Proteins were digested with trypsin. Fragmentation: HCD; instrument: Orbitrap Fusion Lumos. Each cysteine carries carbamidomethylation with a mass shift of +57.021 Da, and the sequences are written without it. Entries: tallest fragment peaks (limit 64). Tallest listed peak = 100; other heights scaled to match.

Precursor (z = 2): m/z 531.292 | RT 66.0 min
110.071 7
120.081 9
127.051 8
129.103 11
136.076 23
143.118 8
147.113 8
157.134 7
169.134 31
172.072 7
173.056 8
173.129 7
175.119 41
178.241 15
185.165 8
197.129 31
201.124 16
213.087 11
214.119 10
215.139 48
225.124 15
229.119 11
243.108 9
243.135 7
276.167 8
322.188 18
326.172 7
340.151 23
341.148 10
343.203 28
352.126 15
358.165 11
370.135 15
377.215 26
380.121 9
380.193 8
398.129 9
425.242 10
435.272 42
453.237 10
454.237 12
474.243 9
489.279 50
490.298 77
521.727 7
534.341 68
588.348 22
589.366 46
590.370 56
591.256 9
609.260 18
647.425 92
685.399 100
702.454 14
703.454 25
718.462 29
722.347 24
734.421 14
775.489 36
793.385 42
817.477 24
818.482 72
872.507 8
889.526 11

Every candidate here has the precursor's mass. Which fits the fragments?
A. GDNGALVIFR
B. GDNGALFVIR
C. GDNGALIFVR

Best fit: A
Count the b and y ions that match: 9 for A, 7 for B and 7 for C.

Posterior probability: 0.99
What each peak is:
120.081 Imm-F
173.056 b2
175.119 y1
243.108 internal NGA
322.188 y2
398.129 b5-NH3
435.272 y3
534.341 y4
647.425 y5
718.462 y6
775.489 y7
872.507 y8-NH3
889.526 y8
Likely co-fragmented peptide: ELDLVLTTR, 2+, precursor 530.31. Ions: b2 243.135, y2 276.167, y3 377.215, y4 490.298, y5 589.366, y6 702.454, y7 817.477